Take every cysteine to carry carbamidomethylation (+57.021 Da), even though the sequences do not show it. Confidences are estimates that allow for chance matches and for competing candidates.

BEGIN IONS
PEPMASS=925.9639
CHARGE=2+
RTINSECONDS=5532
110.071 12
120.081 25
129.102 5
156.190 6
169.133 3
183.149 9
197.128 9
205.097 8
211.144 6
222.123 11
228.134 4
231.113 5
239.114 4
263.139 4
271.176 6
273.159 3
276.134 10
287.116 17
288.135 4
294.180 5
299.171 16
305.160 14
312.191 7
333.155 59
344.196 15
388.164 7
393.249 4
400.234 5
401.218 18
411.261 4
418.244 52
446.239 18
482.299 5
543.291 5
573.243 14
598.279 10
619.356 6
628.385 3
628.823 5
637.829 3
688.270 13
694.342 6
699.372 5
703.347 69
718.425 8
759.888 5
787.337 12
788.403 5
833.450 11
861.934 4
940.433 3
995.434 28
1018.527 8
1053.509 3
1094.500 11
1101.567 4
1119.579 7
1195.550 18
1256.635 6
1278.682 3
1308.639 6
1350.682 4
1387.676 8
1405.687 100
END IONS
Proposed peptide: GAFGLPITVAHVDGQTHM
Confidence: 0.99
Modified residues: none
Calculated mass: 1849.9145 Da
Precursor error: -0.7 ppm
Matched intensity: 76%
Cleavages seen: 13 of 17
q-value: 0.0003
Organism: Homo sapiens
Precursor neutral mass: 1849.913 Da
Specificity: one end was not made by the enzyme
Stretches of unproven order: G1-A2, A10-H11, G14-Q15, H17-M18
Fragment ions: y13 1405.687 | y13++ 703.347 | b4 333.155 | a5 418.244 | y9 995.434 | Imm-F 120.081 | y11 1195.550 | b5 446.239 | y2 287.116 | y5 573.243 | a4 305.160 | y6 688.270 | Imm-H 110.071 | y7 787.337 | y10 1094.500 | b3 276.134 | y11++ 598.279 | internal LP-CO 183.149 | y13-H2O 1387.676 | internal FG 205.097 | internal PIT 312.191 | y3 388.164 | y13-H2O++ 694.342 | internal LP 211.144 | internal PITVAH 619.356 | y12 1308.639 | y14++ 759.888 | b6 543.291 | internal PITVA 482.299 | internal PIT-H2O 294.180 | y15++ 788.403 | internal PITV 411.261 | y16++ 861.934 | internal TH 239.114 | b13 1278.682

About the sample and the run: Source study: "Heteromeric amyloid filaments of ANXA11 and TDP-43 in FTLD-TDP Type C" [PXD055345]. The sample was taken from Homo sapiens. Sample conditions: material: prefrontal cortex, sarkosyl-insoluble filament extract; clinical group: FTLD-TDP type C; extract: sarkosyl-insoluble, chymotrypsin digest; fraction: 2. Digest: chymotrypsin. How were the spectra acquired? On Q Exactive Plus, using HCD.